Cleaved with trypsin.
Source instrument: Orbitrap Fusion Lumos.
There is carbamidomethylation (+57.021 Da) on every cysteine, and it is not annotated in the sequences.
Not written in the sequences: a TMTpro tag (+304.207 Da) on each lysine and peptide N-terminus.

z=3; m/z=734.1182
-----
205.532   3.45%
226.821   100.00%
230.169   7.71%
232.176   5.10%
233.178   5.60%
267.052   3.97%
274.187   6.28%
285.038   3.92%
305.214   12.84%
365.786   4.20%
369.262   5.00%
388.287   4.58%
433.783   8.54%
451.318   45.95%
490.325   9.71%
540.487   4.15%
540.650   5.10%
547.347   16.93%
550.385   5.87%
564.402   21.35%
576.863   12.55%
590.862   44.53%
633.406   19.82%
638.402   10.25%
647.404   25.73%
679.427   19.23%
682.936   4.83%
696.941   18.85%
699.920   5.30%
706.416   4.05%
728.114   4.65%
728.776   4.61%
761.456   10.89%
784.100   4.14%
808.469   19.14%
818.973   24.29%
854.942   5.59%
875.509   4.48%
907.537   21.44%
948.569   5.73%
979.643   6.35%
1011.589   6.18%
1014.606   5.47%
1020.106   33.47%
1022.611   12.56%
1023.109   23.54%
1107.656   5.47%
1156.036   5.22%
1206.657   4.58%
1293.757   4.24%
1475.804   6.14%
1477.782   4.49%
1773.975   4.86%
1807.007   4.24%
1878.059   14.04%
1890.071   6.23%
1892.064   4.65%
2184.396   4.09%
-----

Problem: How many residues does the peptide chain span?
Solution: A total of 11 residues.

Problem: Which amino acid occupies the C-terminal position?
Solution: Lysine (K)

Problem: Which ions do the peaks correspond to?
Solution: 305.214 (cleaved tag); 369.262 (b1++); 433.783 (b2++); 451.318 (y1); 490.325 (b3++); 547.347 (b4++); 564.402 (y2); 590.862 (b5++); 638.402 (b6-H2O++); 647.404 (b6++); 679.427 (y3); 696.941 (b7++); 728.114 (prec-H2O+++); 761.456 (b8++); 808.469 (y4); 818.973 (b9++); 875.509 (b10++); 907.537 (y5); 979.643 (b3); 1107.656 (y7)

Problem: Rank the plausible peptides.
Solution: KELNSIVEDLK, 99%

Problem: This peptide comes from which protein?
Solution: Polyribonucleotide nucleotidyltransferase (pnp, Q6MMS2), residues 294 to 304.

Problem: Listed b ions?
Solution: b1, b2, b3, b4, b5, b6, b7, b8, b9 and b10.

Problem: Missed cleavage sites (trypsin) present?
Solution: The count is 1, after K1.

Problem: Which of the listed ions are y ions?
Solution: y1, y2, y3, y4, y5 and y7.